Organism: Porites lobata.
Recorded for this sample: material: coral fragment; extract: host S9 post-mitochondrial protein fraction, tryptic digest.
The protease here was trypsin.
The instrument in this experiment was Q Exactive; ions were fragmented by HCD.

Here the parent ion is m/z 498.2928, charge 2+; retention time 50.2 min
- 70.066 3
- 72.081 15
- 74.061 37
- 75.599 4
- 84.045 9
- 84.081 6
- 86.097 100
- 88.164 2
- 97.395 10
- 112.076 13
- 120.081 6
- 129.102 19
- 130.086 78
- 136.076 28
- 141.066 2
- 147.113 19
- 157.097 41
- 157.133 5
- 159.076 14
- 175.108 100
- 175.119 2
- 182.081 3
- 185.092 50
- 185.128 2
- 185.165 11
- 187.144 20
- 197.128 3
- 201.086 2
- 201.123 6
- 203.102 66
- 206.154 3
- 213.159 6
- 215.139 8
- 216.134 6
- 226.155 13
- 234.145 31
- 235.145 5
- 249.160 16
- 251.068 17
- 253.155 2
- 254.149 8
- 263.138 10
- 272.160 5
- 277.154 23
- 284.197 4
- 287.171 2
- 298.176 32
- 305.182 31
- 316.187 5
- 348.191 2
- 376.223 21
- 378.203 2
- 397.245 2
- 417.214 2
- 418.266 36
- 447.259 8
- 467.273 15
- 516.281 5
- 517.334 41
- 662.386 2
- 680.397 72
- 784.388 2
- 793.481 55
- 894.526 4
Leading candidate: TTLYVLASK
Probability: 0.99
Formula: C46H78N10O14 | Calculated monoisotopic mass: 994.5699 Da | Precursor mass error: +1.2 ppm | Matched intensity: 87% | Cleavages seen: 8 of 8 | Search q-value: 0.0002 | Source protein: VWFA domain-containing protein (PLOB_00034570, A0ABN8S3K8) | Neutral mass: 994.571 Da
Fragment assignments: 147.113: y1; 234.145: y2; 305.182: y3; 418.266: y4; 517.334: y5; 680.397: y6; 793.481: y7; 397.245: y7^2+; 894.526: y8; 203.102: b2; 316.187: b3; 129.102: y1-H2O; 130.086: y1-NH3; 216.134: y2-H2O; 287.171: y3-H2O; 201.123: y4-NH3^2+; 662.386: y6-H2O; 185.092: b2-H2O; 298.176: b3-H2O; 74.061: a1; 175.108: a2; 141.066: AS-H2O internal; 157.133: LA-CO internal; 159.076: AS internal; 185.128: LA internal; 185.165: VL-CO internal; 187.144: TL-CO internal; 197.128: TL-H2O internal; 213.159: VL internal; 215.139: TL internal; 235.145: YV-CO internal; 249.160: LY-CO internal; 254.149: LAS-H2O internal; 263.138: YV internal; 272.160: LAS internal; 277.154: LY internal; 284.197: VLA internal; 376.223: LYV internal; 378.203: TLY internal; 447.259: YVLA internal; 72.081: V immonium; 84.081: K-NH3 immonium; 86.097: L/I immonium; 136.076: Y immonium